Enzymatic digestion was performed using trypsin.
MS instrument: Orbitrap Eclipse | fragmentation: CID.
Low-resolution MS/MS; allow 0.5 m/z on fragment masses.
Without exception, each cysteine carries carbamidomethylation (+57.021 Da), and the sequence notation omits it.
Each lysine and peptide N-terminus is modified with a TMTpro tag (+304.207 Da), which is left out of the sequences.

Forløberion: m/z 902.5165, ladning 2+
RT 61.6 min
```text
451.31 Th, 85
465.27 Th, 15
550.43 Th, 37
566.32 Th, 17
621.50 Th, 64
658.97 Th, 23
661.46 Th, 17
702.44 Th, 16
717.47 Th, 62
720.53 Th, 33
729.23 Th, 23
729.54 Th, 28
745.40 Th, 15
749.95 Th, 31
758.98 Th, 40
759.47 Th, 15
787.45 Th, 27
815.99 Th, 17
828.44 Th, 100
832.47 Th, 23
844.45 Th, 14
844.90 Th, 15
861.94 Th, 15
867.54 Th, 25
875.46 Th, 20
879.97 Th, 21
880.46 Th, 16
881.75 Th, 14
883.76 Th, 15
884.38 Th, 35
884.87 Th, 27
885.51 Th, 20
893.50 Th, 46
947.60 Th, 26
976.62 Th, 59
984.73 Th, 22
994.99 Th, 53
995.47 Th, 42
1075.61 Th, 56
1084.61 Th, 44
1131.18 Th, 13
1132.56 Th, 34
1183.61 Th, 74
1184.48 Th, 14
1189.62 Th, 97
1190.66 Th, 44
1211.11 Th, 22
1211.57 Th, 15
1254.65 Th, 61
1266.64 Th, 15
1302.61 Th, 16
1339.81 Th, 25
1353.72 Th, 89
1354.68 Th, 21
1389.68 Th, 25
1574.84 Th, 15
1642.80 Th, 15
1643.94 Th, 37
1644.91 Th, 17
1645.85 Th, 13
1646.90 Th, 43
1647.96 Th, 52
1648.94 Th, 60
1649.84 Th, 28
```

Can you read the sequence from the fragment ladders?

For the precursor at m/z 902.5165 in charge state 2+, the neutral mass is 1803.018 Da.

From the C-terminus, the y series, with water plus one proton (19.018) as its origin:
y1 451.31: +432.29 = K(+304.21)
y2 550.43: +99.12 = V
y3 621.50: +71.07 = A
y4 720.53: +99.03 = V
y? 976.62: +256.09 = perhaps Q + Q
y? 1075.61: +98.99 = V
y? 1339.81: +264.20 = perhaps T + Y (order unknown)
What is left from the last y ion to MH+: 464.22 = C(+57.02) with the terminal +304.21

Reading the b ions from the N-terminus, with a proton (1.007) as the start:
b1 465.27: +464.26 = C(+57.02) with the terminal +304.21
b2 566.32: +101.05 = T
b3 729.23: +162.91 = Y
b4 828.44: +99.21 = V
b? 1084.61: +256.17 = perhaps Q + Q
b? 1183.61: +99.00 = V
b? 1254.65: +71.04 = A
b? 1353.72: +99.07 = V
Taking water and the last b ion from MH+ leaves 432.30 = K(+304.21)

Together the steps give CTYV[256.17]VAVK, with each open stretch written as its mass.

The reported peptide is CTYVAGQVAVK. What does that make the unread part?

- AGQ: calculated 256.117, observed 256.17
Calculated mass 1803.021 Da; observed 1803.018 Da.

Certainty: confident
Fragment assignments:
y(1)+ 451.31
y(2)+ 550.43
y(3)+ 621.50
y(4)+ 720.53
y(7)+ 976.62
y(8)+ 1075.61
y(10)+ 1339.81
b(1)+ 465.27
b(2)+ 566.32
b(3)+ 729.23
b(4)+ 828.44
b(7)+ 1084.61
b(8)+ 1183.61
b(9)+ 1254.65
b(10)+ 1353.72
y(4)-H2O+ 702.44
precursor-H2O++ 893.50
b(8)+ M+1 1184.48
b(10)+ M+1 1354.68